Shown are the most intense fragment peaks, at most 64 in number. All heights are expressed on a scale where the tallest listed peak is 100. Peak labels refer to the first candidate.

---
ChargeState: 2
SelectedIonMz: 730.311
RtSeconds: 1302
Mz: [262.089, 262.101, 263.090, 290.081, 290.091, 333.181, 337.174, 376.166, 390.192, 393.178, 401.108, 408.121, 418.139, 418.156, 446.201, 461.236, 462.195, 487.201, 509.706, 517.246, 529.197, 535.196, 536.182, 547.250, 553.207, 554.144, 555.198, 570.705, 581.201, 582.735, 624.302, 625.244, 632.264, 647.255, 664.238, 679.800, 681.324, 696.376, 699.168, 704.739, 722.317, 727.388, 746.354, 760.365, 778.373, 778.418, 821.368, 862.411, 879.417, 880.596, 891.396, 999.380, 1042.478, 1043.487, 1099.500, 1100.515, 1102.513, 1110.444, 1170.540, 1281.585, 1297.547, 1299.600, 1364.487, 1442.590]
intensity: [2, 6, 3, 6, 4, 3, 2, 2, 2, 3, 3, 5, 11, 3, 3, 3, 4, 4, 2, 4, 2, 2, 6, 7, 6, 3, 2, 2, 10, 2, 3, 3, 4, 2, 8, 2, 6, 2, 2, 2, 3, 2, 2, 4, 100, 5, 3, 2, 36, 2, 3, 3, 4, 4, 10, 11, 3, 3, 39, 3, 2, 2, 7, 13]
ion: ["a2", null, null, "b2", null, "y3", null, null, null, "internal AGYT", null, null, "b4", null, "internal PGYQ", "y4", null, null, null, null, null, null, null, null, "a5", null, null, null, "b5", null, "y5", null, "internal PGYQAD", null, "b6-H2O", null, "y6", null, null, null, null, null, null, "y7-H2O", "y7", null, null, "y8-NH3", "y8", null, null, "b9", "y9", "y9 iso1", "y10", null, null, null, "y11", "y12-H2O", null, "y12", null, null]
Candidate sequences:
#1 C[Carbamidomethyl]EAGYTPGYQADK, 99%
Chemical formula: C62H90N16O23S
Explained intensity: 66%
Measured neutral mass: 1458.607 Da

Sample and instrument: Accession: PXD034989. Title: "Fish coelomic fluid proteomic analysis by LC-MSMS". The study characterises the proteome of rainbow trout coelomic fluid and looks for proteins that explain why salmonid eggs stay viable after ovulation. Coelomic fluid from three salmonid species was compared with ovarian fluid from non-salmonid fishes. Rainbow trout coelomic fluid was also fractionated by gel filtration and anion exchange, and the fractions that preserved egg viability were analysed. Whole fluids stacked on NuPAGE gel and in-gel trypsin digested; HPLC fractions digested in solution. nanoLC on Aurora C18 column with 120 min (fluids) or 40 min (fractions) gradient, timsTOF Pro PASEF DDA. The proteins underwent trypsin digestion. Note that the instrument was timsTOF Pro.